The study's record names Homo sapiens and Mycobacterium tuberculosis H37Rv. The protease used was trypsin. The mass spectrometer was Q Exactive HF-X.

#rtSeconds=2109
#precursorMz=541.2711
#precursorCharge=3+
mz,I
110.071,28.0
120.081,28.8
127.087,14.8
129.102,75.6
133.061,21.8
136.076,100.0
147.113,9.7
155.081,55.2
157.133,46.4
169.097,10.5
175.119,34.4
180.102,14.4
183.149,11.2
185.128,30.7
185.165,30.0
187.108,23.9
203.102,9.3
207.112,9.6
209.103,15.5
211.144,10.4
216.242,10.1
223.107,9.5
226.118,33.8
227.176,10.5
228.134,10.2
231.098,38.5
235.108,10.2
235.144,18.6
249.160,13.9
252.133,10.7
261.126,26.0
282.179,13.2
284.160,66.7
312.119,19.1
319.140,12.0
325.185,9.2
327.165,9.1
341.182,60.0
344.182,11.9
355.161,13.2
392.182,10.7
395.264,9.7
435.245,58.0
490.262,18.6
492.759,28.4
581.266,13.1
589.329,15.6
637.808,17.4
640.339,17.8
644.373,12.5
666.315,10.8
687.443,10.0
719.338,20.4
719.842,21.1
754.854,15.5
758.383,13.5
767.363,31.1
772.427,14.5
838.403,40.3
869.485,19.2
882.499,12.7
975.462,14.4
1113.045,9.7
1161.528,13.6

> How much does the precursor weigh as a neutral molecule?
First m/z − 1.00728, then × 3: 1620.791 Da.

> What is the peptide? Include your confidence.
LAYLDAHATSQFER
ID confidence: firm, 99%

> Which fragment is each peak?
136.076 = imm Y, 157.133 = a2+, 838.403 = y7+, 175.119 = y1+, 226.118 = y3++, 767.363 = y6+, 185.128 = b2+, 120.081 = imm F, 110.071 = imm H, 719.842 = y12++ isotope, 719.338 = y12++, 637.808 = y11++, 754.854 = y13++, 975.462 = y8+, 1161.528 = y10+, 581.266 = y10++, 666.315 = y5+, 392.182 = int. YLD

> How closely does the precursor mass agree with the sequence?
The error is +1.1 ppm relative to the theoretical m/z of 541.2705.

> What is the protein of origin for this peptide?
Secreted protein (Rv3572, I6X7P2, Mycobacterium tuberculosis), residues 91 to 104.

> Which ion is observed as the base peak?
m/z 136.076 is labelled imm Y, which refers to the immonium ion of tyrosine.

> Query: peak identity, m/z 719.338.
Peak at m/z 719.338, assigned y12++: the last 12 residues (YLDAHATSQFER), charge 2+.